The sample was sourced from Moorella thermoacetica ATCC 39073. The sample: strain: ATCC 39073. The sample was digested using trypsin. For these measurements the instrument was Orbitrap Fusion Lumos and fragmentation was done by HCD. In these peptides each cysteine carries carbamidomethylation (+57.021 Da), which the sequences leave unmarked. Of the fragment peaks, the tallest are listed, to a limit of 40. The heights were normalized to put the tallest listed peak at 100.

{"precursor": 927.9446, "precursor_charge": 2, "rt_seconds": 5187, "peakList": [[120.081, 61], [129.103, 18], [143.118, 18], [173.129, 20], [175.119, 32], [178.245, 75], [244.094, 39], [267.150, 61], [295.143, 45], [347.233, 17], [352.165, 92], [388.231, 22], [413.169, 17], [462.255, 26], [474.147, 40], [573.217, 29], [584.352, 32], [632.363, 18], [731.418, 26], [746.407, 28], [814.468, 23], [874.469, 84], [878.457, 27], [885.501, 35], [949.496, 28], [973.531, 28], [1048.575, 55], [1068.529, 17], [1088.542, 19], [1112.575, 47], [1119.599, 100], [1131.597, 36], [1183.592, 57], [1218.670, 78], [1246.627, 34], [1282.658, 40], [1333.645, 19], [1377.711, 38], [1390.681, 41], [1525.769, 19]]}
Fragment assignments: F immonium 120.081 | y1 175.119 | b2 244.094 | b4 474.147 | b5 573.217 | y5 584.352 | y6 731.418 | y7 878.457 | y8-CH4SO 885.501 | y8 949.496 | y10-CH4SO 1119.599 | y10 1183.592 | y11-CH4SO 1218.670 | y11 1282.658
Candidate: NEDDVVAYAM(ox)FPQIAR (good, 90%)
Formula: C81H123N21O27S; Explained intensity: 40%; Cleavages seen: 9 of 15; Order taken from the database: N1-E2, A7-Y8, P12-A15